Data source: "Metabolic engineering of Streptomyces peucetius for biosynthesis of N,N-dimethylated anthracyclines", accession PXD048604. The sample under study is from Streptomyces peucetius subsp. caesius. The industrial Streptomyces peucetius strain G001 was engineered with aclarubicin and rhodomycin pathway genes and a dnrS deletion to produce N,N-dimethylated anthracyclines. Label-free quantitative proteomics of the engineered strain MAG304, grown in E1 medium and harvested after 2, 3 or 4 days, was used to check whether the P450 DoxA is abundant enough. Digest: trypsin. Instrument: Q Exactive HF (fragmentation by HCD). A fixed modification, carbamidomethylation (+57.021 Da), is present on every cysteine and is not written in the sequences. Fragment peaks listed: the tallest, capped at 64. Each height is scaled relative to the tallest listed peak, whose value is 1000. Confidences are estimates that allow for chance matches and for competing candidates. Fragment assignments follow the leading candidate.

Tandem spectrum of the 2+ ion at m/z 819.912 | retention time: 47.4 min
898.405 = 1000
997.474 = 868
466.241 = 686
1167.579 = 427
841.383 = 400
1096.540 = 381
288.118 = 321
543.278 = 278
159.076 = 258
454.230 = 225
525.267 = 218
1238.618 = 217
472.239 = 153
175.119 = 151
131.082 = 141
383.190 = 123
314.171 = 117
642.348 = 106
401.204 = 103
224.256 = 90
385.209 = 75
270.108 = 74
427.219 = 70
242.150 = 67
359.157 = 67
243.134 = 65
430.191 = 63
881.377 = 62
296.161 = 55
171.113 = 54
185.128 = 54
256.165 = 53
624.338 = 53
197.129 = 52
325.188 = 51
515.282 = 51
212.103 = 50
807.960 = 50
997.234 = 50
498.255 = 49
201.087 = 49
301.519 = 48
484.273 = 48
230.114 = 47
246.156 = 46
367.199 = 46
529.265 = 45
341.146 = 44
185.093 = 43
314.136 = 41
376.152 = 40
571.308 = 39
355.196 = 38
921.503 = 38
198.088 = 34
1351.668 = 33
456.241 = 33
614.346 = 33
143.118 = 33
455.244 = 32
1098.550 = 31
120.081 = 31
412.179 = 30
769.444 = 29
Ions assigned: 175.12 (y1); 246.16 (y2); 466.24 (y4); 841.38 (y7); 898.41 (y8); 997.47 (y9); 1096.54 (y10); 1167.58 (y11); 1238.62 (y12); 159.08 (b2); 288.12 (b3); 401.20 (b4); 472.24 (b5); 543.28 (b6); 642.35 (b7); 881.38 (y8-NH3); 270.11 (b3-H2O); 383.19 (b4-H2O); 454.23 (b5-H2O); 525.27 (b6-H2O); 624.34 (b7-H2O); 131.08 (a2); 515.28 (a6); 614.35 (a7); 143.12 (internal AV-CO); 171.11 (internal AV); 185.13 (internal LA); 201.09 (internal AE); 242.15 (internal AAV); 243.13 (internal EL); 256.17 (internal LAA); 296.16 (internal AEL-H2O); 314.17 (internal AEL); 376.15 (internal PYD); 385.21 (internal AELA)
Best candidate: SAELAAVVGPYDGYAR
Confidence: 0.99
Competing matches: nothing close
Modified residues: none; Chemical formula: C73H111N19O24; Calculated monoisotopic mass: 1637.8049 Da; Explained intensity: 84%; Bond coverage: 11 of 15; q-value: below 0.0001; Precursor neutral mass: 1637.809 Da